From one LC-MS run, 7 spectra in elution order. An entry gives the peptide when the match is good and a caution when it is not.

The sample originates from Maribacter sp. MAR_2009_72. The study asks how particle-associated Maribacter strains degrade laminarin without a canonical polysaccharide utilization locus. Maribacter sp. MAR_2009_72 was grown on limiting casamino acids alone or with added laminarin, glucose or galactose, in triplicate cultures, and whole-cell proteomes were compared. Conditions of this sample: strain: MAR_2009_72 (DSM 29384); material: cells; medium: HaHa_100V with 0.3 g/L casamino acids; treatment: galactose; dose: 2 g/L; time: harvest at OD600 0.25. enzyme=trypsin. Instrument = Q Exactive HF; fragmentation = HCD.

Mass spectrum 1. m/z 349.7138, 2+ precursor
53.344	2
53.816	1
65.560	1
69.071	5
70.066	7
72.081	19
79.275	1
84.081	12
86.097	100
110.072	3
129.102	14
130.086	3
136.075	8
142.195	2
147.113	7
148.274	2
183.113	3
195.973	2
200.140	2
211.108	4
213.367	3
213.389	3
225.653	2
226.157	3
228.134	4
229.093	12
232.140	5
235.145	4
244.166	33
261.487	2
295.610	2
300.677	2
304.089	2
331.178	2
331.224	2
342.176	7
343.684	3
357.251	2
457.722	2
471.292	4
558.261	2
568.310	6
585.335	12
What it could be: {"ILGNGPK": "40%", "none of these": "60%"}
Assignments: immonium P 70.066, immonium K-NH3 84.081, immonium L/I 86.097, y1-H2O+ 129.102, y1-NH3+ 130.086, y1+ 147.113, y2-H2O+ 226.157, internal GNG 229.093, y2+ 244.166, internal LGNG 342.176, y6-NH3+ 568.310, y6+ 585.335

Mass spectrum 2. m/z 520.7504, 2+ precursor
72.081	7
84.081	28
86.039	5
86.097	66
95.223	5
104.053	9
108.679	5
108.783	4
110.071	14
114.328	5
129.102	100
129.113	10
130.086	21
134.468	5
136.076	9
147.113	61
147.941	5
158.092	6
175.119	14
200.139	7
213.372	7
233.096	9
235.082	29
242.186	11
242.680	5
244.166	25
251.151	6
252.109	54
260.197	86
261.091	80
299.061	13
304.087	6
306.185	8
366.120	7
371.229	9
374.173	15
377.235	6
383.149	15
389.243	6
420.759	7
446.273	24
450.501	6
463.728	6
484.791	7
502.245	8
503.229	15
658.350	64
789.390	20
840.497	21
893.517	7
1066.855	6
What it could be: {"NHMPDGITR": "90%"}
Modified residues: none | Monoisotopic mass: 1039.4869 Da | Bonds covered: 5 of 8 | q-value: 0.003
Assignments: immonium L/I 86.097, immonium M 104.053, immonium H 110.071, immonium R 129.113, y1-NH3+ 158.092, y1+ 175.119, b2-NH3+ 235.082, b2+ 252.109, b3-NH3+ 366.120, b3+ 383.149, y4+ 446.273, y8++ 463.728, y6+ 658.350, y7+ 789.390

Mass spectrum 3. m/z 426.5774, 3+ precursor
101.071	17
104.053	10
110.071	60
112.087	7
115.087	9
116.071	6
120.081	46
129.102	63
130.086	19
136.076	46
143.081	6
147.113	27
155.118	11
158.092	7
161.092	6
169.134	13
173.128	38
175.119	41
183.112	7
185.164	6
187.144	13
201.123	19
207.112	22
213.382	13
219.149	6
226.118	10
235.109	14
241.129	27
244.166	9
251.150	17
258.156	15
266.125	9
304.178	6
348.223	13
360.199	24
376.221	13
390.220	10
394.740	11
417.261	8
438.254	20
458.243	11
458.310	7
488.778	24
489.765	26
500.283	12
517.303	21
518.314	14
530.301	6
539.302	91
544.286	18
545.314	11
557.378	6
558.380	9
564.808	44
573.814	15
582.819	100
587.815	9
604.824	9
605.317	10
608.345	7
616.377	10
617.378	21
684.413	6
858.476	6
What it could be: {"LSTTSSLLSGRR": "99%"}
Modified residues: none | Monoisotopic mass: 1276.7099 Da | Bonds covered: 6 of 11 | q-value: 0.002
Assignments: immonium R-NH3 112.087, y1-NH3+ 158.092, a2+ 173.128, y1+ 175.119, b2-H2O+ 183.112, b2+ 201.123, y7++ 394.740, y8++ 438.254, y4-NH3+ 458.243, y9++ 488.778, y10-H2O++ 530.301, y10++ 539.302, y11-H2O++ 573.814, y11++ 582.819, y6-NH3+ 684.413, y8-NH3+ 858.476

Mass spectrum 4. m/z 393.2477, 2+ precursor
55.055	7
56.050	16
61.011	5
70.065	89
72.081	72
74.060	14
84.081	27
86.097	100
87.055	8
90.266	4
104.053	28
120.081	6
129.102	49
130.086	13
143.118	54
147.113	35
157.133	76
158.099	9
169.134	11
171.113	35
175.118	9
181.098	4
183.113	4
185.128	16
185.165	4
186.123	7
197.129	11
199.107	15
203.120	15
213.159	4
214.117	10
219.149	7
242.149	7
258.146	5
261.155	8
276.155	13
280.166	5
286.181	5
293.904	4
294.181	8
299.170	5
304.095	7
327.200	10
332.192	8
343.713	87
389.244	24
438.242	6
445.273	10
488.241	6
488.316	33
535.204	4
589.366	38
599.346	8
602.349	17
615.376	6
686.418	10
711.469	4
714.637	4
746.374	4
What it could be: {"GLAVLANK": "85%", "none of these": "15%"}
Modified residues: none | Monoisotopic mass: 784.4807 Da | Bonds covered: 6 of 7 | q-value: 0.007
Assignments: immonium V 72.081, immonium K-NH3 84.081, immonium L/I 86.097, immonium N 87.055, y1-H2O+ 129.102, y1-NH3+ 130.086, a2+ 143.118, y1+ 147.113, b2+ 171.113, b3+ 242.149, y2+ 261.155, internal LAN 299.170, y3+ 332.192, y4+ 445.273, y6+ 615.376

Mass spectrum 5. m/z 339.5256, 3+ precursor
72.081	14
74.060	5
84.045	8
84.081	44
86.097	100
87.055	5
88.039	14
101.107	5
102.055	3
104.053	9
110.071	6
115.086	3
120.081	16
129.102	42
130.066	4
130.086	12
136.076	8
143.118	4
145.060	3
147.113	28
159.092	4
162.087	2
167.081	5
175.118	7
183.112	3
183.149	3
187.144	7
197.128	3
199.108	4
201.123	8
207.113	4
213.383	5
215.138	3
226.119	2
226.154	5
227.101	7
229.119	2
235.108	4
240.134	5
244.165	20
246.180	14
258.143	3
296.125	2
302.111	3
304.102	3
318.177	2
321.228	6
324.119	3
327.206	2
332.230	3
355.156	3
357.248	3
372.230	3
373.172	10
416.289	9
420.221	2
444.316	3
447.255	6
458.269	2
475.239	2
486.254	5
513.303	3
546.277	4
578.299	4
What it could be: {"KEDLDGLVK": "85%", "none of these": "15%"}
Modified residues: none | Monoisotopic mass: 1015.5550 Da | Bonds covered: 6 of 8 | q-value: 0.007
Assignments: immonium V 72.081, y1++ 74.060, immonium E-H2O 84.045, immonium K-NH3 84.081, immonium L/I 86.097, immonium D 88.039, a1+ 101.107, immonium E 102.055, y1-H2O+ 129.102, y1-NH3+ 130.086, y1+ 147.113, internal DL-CO 201.123, internal DL 229.119, b2-H2O+ 240.134, y2+ 246.180, b2+ 258.143, b3-H2O+ 355.156, b3+ 373.172, y4+ 416.289, b4+ 486.254, y5-H2O+ 513.303

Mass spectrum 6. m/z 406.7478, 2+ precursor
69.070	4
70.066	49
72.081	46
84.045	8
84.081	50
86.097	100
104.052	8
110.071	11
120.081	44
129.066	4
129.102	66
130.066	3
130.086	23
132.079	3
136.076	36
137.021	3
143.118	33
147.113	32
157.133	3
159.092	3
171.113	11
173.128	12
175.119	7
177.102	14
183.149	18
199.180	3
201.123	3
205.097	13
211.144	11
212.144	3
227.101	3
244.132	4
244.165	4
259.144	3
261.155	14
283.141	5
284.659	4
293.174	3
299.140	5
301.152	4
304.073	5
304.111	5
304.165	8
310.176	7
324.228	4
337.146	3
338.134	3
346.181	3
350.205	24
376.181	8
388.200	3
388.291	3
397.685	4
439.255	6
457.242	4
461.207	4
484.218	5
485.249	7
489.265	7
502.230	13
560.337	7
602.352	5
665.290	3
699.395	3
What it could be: unidentified

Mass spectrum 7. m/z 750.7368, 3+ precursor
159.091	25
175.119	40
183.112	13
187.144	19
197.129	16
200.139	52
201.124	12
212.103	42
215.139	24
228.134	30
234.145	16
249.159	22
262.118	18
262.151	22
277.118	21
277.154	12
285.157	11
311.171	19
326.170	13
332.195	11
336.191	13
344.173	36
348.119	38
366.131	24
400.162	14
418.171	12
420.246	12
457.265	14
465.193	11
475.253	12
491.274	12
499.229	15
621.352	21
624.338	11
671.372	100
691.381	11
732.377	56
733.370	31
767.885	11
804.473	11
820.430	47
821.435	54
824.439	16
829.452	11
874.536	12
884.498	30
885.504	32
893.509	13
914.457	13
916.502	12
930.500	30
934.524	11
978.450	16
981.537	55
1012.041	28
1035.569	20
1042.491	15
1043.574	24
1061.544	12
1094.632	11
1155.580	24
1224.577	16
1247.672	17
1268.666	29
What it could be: unknown